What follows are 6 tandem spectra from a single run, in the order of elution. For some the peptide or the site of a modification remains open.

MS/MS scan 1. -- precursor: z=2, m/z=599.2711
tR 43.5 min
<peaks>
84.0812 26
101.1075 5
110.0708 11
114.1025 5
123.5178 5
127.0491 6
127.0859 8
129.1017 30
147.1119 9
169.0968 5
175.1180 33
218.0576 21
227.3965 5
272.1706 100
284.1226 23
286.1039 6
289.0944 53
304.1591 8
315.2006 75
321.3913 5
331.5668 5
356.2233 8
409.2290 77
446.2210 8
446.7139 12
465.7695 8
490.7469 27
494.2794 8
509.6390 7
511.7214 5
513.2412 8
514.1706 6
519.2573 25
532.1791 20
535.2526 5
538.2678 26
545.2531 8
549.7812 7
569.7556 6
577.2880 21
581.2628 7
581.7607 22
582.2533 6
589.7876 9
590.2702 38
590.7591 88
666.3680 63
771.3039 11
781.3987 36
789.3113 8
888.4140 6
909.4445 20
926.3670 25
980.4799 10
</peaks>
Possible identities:
  C(+57.02)GAQDKEHPR (very high)
Annotated peaks: 84.0812 is imm K-17 | 101.1075 is imm K | 110.0708 is imm H | 175.1180 is y1 | 218.0576 is b2 | 272.1706 is y2 | 289.0944 is b3 | 409.2290 is y3 | 446.2210 is y7-18^2+ | 446.7139 is y7-17^2+ | 490.7469 is y8^2+ | 514.1706 is b5-18 | 519.2573 is y9^2+ | 532.1791 is b5 | 538.2678 is y4 | 590.2702 is precursor-18^2+ | 590.7591 is precursor-17^2+ | 666.3680 is y5 | 771.3039 is b7-18 | 781.3987 is y6 | 789.3113 is b7 | 909.4445 is y7 | 926.3670 is b8 | 980.4799 is y8

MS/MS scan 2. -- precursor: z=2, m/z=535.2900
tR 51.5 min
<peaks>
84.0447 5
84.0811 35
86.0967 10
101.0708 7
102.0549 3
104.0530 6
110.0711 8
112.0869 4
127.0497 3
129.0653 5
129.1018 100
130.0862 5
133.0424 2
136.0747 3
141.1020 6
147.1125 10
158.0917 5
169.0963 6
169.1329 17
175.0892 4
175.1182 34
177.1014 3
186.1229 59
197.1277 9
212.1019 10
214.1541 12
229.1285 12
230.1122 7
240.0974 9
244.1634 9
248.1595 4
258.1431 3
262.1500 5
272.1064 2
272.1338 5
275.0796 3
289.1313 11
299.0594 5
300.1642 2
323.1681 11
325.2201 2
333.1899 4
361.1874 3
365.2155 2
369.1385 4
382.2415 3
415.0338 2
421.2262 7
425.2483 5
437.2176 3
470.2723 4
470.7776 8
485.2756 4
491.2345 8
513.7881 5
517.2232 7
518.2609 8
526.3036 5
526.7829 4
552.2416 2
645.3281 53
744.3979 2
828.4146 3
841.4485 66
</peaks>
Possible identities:
  (+43.01)-GKPVPTQGSR (very high)
Annotated peaks: 84.0447 is imm Q-17 | 84.0811 is imm K-17 | 101.0708 is imm Q | 112.0869 is imm R-17 | 158.0917 is y1-17 | 175.1182 is y1 | 212.1019 is b2-17 | 229.1285 is b2 | 262.1500 is y2 | 323.1681 is y6^2+ | 325.2201 is internal-KPV | 421.2262 is y8^2+ | 425.2483 is b4 | 485.2756 is y9^2+ | 645.3281 is y6 | 744.3979 is y7 | 841.4485 is y8

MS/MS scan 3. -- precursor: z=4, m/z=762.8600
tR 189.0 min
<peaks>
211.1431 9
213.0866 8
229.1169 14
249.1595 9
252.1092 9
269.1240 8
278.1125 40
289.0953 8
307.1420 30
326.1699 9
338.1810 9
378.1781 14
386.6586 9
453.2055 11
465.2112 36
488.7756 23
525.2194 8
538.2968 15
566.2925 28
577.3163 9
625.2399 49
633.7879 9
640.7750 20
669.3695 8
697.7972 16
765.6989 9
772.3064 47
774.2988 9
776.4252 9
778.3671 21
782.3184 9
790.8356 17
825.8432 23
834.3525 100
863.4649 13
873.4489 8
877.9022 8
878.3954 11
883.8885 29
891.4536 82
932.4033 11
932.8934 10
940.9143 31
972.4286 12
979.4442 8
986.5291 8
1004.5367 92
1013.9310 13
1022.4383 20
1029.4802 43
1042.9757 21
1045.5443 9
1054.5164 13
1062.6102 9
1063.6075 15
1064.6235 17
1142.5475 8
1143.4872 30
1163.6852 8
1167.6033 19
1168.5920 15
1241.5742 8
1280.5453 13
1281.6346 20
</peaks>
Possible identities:
  LDSLHPDLIYNVSWNHNGSLFC(+57.02)SAC(+57.02)K at M+1 (high)
Annotated peaks: 213.0866 is internal-PD | 229.1169 is b2 | 252.1092 is internal-NH | 278.1125 is internal-YN | 307.1420 is y2 | 326.1699 is internal-PDL | 338.1810 is internal-SLH | 378.1781 is y3 | 386.6586 is y6^2+ | 453.2055 is internal-DSLH | 465.2112 is y4 | 525.2194 is internal-SWNH | 538.2968 is a5 | 566.2925 is b5 | 625.2399 is y5 | 640.7750 is y11^2+ | 697.7972 is y12^2+ | 772.3064 is y6 | 778.3671 is b7 | 782.3184 is y13-17^2+ | 790.8356 is y13^2+ | 825.8432 is y14-17^2+ | 834.3525 is y14^2+ | 873.4489 is b8-18 | 883.8885 is y15^2+ | 891.4536 is b8 | 932.4033 is y16-17^2+ | 940.9143 is y16^2+ | 972.4286 is y8 | 986.5291 is b9-18 | 1004.5367 is b9 | 1013.9310 is y17-17^2+ | 1022.4383 is y17^2+ | 1029.4802 is b18-18^2+ | 1143.4872 is y10 | 1167.6033 is b10 | 1241.5742 is y21^2+ | 1280.5453 is y11 | 1281.6346 is b11

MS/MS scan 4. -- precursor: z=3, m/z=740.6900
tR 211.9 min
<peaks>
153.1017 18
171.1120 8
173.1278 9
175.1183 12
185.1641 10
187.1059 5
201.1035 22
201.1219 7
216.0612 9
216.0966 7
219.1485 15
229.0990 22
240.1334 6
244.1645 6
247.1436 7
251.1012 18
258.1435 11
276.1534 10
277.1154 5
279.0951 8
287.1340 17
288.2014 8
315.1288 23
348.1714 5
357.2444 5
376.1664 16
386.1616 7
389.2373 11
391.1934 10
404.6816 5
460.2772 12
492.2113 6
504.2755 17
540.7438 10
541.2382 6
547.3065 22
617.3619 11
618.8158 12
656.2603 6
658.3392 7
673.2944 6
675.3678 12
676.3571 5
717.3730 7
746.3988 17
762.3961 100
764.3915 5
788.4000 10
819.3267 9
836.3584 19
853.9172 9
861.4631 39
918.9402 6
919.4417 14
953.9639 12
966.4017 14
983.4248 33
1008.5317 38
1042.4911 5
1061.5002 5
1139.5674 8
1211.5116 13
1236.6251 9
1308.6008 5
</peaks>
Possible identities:
  LGVENC(+57.02)YFPMFVSQSALEK at M+1 (high)
Annotated peaks: 153.1017 is b2-18 | 171.1120 is b2 | 187.1059 is internal-VS | 201.1035 is internal-PM-28 | 216.0966 is internal-SQ | 219.1485 is internal-FV-28 | 229.0990 is internal-PM | 247.1436 is internal-FV | 258.1435 is y2-18 | 276.1534 is y2 | 287.1340 is internal-QSA | 376.1664 is internal-FPM | 389.2373 is y3 | 460.2772 is y4 | 547.3065 is y5 | 618.8158 is y11^2+ | 658.3392 is y6-17 | 673.2944 is b6 | 675.3678 is y6 | 762.3961 is y7 | 819.3267 is b7-17 | 836.3584 is b7 | 861.4631 is y8 | 966.4017 is b8-17 | 983.4248 is b8 | 1008.5317 is y9 | 1139.5674 is y10 | 1211.5116 is b10 | 1236.6251 is y11

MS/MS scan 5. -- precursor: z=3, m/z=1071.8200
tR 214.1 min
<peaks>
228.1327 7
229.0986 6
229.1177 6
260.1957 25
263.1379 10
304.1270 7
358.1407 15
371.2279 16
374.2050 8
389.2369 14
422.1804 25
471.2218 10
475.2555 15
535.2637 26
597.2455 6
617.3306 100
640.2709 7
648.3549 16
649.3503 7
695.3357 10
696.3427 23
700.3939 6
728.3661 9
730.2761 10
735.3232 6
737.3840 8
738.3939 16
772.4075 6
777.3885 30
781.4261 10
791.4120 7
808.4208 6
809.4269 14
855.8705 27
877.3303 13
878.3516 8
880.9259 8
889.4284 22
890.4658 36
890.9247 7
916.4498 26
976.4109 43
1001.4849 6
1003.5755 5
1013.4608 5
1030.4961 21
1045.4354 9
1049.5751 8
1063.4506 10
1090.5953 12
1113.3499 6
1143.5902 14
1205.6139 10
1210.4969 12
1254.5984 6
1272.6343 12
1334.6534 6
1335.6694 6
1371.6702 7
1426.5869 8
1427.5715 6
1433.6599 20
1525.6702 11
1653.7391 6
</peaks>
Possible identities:
  HGFESGDFVSFSEVQGMVELNGNQPMEIK at M+1 (moderate)
  HGFESGDFVSFSEVQ(+0.98)GMVELNGNQPMEIK (very low)
Annotated peaks under the best match: 228.1327 is internal-VQ | 229.0986 is internal-PM | 229.1177 is internal-EV | 260.1957 is y2 | 358.1407 is internal-PME | 371.2279 is y3-18 | 389.2369 is y3 | 471.2218 is internal-PMEI | 597.2455 is b6-18 | 617.3306 is y5 | 640.2709 is b12-18^2+ | 728.3661 is y6-17 | 730.2761 is b7 | 855.8705 is b16^2+ | 877.3303 is b8 | 916.4498 is y8 | 976.4109 is b9 | 1013.4608 is y9-17 | 1030.4961 is y9 | 1045.4354 is b10-18 | 1063.4506 is b10 | 1143.5902 is y10 | 1210.4969 is b11 | 1254.5984 is y11-18 | 1272.6343 is y11 | 1371.6702 is y12 | 1426.5869 is b13 | 1525.6702 is b14 | 1653.7391 is b15

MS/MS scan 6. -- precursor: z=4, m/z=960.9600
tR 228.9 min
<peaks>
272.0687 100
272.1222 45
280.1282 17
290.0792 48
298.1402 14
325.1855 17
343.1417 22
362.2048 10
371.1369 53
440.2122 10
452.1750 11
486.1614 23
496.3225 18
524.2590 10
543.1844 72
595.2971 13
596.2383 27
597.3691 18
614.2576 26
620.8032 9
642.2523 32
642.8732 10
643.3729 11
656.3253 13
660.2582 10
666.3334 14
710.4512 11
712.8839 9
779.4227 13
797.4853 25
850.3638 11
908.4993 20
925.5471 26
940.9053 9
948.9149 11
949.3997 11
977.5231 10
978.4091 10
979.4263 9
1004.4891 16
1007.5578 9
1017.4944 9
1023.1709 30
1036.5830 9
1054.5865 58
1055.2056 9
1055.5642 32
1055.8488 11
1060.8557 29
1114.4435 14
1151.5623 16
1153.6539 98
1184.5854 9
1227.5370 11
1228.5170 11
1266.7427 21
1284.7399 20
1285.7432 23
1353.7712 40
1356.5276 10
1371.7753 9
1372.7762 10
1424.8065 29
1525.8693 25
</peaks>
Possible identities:
  EC(+57.02)VDGVLGGEDYNHNNINQWTASIVEQSLTHLVK at M+1 (moderate)
Annotated peaks: 272.0687 is b2-18 | 272.1222 is internal-VDG | 290.0792 is b2 | 371.1369 is b3-18 | 486.1614 is b4-18 | 496.3225 is y4 | 543.1844 is b5-18 | 597.3691 is y5 | 642.2523 is b6-18 | 660.2582 is b6 | 710.4512 is y6 | 797.4853 is y7 | 925.5471 is y8 | 977.5231 is y17^2+ | 1023.1709 is y27^3+ | 1036.5830 is y9-18 | 1054.5865 is y9 | 1060.8557 is y28^3+ | 1153.6539 is y10 | 1266.7427 is y11 | 1353.7712 is y12 | 1424.8065 is y13 | 1525.8693 is y14

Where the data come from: The biological material was derived from Homo sapiens. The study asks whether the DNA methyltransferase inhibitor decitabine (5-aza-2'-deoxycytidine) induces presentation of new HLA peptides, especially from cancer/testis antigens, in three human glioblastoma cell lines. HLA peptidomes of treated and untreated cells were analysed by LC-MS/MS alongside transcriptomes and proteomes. Experimental condition: material: glioblastoma cell line cells. Fragmentation method: HCD.